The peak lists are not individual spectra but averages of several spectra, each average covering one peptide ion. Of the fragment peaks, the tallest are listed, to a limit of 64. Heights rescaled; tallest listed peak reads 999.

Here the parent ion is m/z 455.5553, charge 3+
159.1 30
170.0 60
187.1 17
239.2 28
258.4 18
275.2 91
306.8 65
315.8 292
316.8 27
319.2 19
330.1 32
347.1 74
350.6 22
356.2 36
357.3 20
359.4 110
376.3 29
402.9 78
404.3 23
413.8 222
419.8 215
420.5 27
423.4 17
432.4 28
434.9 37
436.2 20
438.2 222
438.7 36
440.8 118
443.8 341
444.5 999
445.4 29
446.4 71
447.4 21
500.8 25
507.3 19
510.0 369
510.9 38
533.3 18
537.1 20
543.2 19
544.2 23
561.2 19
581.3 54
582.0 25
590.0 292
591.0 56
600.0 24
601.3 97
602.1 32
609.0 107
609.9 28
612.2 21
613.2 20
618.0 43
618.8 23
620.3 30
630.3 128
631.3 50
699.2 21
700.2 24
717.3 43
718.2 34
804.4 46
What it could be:
1. WC(+57.02)TISSPEEKK, 99%
Cleavages seen: 7 of 10; Source protein: Ovotransferrin (P02789); Residues: 28-38; Order not shown by the fragments: T3-I4
Fragment ions: 275.2 = y_2; 404.3 = y_3; 533.3 = y_4; 630.3 = y_5; 804.4 = y_7; 510.0 = y_9(2+); 590.0 = y_10(2+); 347.1 = b_2; 561.2 = b_4; 315.8 = y_5(2+) or b_5-H2O(2+); 359.4 = y_6(2+) or b_6-H2O(2+); 631.3 = y_5 iso1

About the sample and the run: Organism of origin: Gallus gallus. Fragmented by CID. Fragment tolerance: 0.5 m/z.